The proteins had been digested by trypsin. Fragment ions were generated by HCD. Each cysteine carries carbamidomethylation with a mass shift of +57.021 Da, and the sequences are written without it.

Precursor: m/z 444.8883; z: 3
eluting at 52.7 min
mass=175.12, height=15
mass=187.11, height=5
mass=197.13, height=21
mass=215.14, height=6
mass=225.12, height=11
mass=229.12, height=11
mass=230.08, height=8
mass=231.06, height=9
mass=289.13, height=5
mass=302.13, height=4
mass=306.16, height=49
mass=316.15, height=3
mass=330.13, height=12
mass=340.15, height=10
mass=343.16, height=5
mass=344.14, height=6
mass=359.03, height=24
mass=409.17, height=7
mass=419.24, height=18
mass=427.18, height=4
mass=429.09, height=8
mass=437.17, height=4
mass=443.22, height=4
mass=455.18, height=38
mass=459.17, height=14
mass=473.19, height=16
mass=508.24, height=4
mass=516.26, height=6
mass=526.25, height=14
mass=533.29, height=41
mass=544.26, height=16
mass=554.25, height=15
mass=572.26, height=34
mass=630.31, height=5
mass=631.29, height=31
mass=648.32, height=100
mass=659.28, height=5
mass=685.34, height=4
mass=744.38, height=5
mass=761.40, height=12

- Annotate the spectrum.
  175.12	y1+
306.16	y2+
419.24	y3+
533.29	y4+
648.32	y5+
761.40	y6+
473.19	b4+
572.26	b5+
685.34	b6+
289.13	y2-NH3+
516.26	y4-NH3+
630.31	y5-H2O+
631.29	y5-NH3+
316.15	y5-NH3++
744.38	y6-NH3+
225.12	b2-H2O+
340.15	b3-H2O+
455.18	b4-H2O+
554.25	b5-H2O+
215.14	a2+
544.26	a5+
229.12	internal LD
230.08	internal DN
231.06	internal DD
330.13	internal DDV
343.16	internal IDN
344.14	internal LDD
443.22	internal LDDV

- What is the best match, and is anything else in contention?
  ELDDVIDNIMR [high]

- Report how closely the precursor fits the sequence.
  m/z (calc) = 444.8870; error = +3.0 ppm.

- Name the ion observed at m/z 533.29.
  mz=533.29; ion=y4+; description=the last 4 residues (NIMR), charge 1+

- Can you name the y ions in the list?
  y1, y2, y3, y4, y5 and y6.